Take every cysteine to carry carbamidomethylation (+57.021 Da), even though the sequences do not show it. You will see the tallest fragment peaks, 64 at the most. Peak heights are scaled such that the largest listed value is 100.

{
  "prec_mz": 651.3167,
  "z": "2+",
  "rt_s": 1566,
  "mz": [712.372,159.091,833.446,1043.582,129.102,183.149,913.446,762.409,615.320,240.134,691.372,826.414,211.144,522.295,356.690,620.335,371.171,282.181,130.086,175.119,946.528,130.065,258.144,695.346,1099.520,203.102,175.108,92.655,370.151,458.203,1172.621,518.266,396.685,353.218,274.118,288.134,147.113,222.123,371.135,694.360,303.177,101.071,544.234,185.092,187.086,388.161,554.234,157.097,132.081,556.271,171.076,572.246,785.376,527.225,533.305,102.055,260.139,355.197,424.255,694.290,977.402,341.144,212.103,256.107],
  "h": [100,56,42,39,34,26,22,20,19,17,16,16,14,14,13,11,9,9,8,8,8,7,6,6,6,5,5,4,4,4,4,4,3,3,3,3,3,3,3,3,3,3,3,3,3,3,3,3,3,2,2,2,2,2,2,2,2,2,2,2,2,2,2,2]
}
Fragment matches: 175.119 [y1] | 303.177 [y3] | 518.266 [y5] | 615.320 [y6] | 712.372 [y7] | 356.690 [y7 2+] | 826.414 [y8] | 913.446 [y9] | 1099.520 [y10] | 203.102 [b2] | 694.360 [y7-H2O] | 695.346 [y7-NH3] | 185.092 [b2-H2O] | 371.171 [b3-H2O] | 458.203 [b4-H2O] | 572.246 [b5-H2O] | 175.108 [a2] | 212.103 [internal NP] | 256.107 [internal WS-H2O] | 260.139 [internal TW-CO] | 274.118 [internal WS] | 288.134 [internal TW] | 370.151 [internal WSN-H2O] | 388.161 [internal WSN] | 101.071 [imm Q] | 159.091 [imm W]
Suggested sequence: TTWSNPPSQGAR - 0.99
Mods: none
Mass error: +2.2 ppm
Matched intensity: 48%
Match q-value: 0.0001
Order taken from the database: S8-Q9, G10-A11
Probable co-eluting peptide: KEPIAAASSSALR (2+), giving 258.144 [b2] | 355.197 [b3] | 533.305 [y5] | 620.335 [y6] | 691.372 [y7] | 762.409 [y8] | 833.446 [y9] | 946.528 [y10] | 1043.582 [y11] | 1172.621 [y12]

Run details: The biological material was derived from Sparus aurata. The sample: material: skin mucus; treatment: hypoxia. Peptides were produced with trypsin as the protease. Spectrometer: Q Exactive.